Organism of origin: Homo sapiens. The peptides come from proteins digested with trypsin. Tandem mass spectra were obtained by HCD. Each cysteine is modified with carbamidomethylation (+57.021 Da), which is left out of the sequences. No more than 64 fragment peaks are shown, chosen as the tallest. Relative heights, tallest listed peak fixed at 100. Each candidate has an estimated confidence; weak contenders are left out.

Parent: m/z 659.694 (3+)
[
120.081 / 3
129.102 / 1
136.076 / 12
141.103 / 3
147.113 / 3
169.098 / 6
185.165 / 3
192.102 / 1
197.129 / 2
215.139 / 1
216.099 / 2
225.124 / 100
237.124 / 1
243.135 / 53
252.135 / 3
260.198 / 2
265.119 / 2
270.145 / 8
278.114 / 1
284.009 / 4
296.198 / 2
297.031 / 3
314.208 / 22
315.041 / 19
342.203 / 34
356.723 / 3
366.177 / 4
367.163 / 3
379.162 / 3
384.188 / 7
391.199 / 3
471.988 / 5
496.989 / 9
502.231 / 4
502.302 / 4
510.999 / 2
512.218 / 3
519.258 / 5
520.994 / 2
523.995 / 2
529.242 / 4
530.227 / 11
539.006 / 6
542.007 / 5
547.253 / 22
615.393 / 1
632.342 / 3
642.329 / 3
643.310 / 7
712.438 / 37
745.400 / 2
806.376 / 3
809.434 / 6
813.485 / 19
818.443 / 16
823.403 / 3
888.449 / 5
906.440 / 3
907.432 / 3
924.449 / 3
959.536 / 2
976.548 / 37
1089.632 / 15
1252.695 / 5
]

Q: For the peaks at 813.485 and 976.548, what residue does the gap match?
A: The interval measures 163.063 and matches tyrosine (Y), residue mass 163.063.

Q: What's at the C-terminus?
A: Lysine [K].

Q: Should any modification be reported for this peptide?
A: Yes, record acetylation on the N-terminus.

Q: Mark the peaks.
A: 129.102 y1-H2O, 136.076 imm Y, 141.103 PA-CO internal, 147.113 y1, 169.098 PA internal, 197.129 VP internal, 215.139 a2, 216.099 TN internal, 225.124 b2-H2O, 237.124 YT-CO internal, 243.135 b2, 252.135 PAT-H2O internal, 260.198 y2, 265.119 YT internal, 270.145 PAT internal, 278.114 NY internal, 314.208 a3, 342.203 b3, 356.723 y6^2, 379.162 TNY internal, 384.188 PATN internal, 391.199 NYI internal, 502.302 y4, 547.253 PATNY internal, 712.438 y6, 809.434 y14-H2O^2, 813.485 y7, 818.443 y14^2, 888.449 b8, 976.548 y8, 1089.632 y9, 1252.695 y10

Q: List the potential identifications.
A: (ac)-SLVPATNYIYTPLNQLK
Est. probability: 0.99
Alternative assignments: none

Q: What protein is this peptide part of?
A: Protection of telomeres protein 1 (POT1, Q9NUX5), residues 2 to 18.

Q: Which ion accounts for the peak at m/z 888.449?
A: Ion b8 is the peak at m/z 888.449: the first 8 residues (SLVPATNY), charge 1+.